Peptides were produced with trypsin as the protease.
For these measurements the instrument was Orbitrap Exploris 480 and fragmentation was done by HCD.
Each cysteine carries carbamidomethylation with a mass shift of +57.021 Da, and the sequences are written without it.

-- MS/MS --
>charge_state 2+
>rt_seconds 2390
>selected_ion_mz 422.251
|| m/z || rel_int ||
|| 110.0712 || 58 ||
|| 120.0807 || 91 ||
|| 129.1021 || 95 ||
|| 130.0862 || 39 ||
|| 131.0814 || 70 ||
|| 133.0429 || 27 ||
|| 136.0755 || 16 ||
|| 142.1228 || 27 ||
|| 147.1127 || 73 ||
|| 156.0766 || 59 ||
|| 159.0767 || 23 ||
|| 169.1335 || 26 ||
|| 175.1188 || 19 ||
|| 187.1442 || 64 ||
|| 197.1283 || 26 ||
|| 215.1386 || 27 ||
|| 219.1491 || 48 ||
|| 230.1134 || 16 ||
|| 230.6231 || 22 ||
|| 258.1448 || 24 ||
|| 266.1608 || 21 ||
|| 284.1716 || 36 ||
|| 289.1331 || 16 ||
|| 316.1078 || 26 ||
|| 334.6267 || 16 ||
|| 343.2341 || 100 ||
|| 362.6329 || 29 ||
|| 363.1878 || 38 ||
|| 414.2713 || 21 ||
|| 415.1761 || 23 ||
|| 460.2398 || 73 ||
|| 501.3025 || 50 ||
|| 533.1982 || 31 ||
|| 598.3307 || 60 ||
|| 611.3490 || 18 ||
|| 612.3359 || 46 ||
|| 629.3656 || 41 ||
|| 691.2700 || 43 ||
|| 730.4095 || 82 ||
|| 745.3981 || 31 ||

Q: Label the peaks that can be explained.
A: 343.2341 y3+ | 129.1021 y1-H2O+ | 730.4095 y7+ | 147.1127 y1+ | 187.1442 a2+ | 501.3025 y5+ | 612.3359 y6-NH3+ | 629.3656 y6+ | 130.0862 y1-NH3+ | 215.1386 b2+ | 197.1283 b2-H2O+ | 414.2713 y4+ | 611.3490 y6-H2O+

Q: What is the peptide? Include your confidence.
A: ITQSAPVK
Conf.: 99%

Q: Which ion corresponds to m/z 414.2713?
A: m/z 414.2713 is y4+: the last 4 residues (APVK), charge 1+.

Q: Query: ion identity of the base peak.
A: The annotation at m/z 343.2341 is y3+, which stands for the last 3 residues (PVK), charge 1+.

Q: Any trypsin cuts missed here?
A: No site was missed.